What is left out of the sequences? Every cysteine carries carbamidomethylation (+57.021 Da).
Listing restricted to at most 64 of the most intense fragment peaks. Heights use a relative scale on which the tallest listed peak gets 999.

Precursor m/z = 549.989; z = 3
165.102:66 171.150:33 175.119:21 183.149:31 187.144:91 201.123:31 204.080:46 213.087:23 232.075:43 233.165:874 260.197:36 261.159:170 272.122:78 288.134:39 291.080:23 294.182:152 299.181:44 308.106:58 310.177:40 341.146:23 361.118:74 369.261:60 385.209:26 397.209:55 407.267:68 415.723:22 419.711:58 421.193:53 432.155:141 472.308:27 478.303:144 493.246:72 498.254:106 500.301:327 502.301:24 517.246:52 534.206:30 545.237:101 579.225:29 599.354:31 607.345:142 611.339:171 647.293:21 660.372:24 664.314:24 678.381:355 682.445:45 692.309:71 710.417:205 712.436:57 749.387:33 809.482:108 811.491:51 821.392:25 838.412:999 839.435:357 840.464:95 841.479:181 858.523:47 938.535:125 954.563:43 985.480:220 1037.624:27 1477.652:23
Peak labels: 310.177 = y2, 397.209 = y3, 498.254 = y4, 611.339 = y5, 710.417 = y6, 809.482 = y7, 369.261 = b3, 500.301 = b4, 299.181 = b5²⁺, 1037.624 = b9, 472.308 = a4
Candidates, best first: {"RVIMPLEVVLTSYK": "99%"}
Modifications: none
Monoisotopic mass: 1646.9429 Da
Share of listed intensity explained: 17%
Backbone bonds with an ion: 9 of 13
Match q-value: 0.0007
Observed mass: 1646.945 Da
Residues the ladder does not order: R1-I3, L6-E7, Y13-K14

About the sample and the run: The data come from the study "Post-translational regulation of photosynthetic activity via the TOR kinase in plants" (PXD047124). Species of origin: Nicotiana benthamiana. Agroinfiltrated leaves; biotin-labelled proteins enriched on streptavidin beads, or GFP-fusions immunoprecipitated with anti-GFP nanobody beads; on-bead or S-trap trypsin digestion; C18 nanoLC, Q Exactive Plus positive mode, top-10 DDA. Sample details: material: leaf. Proteolysis was carried out with trypsin. MS2 fragmentation method: HCD.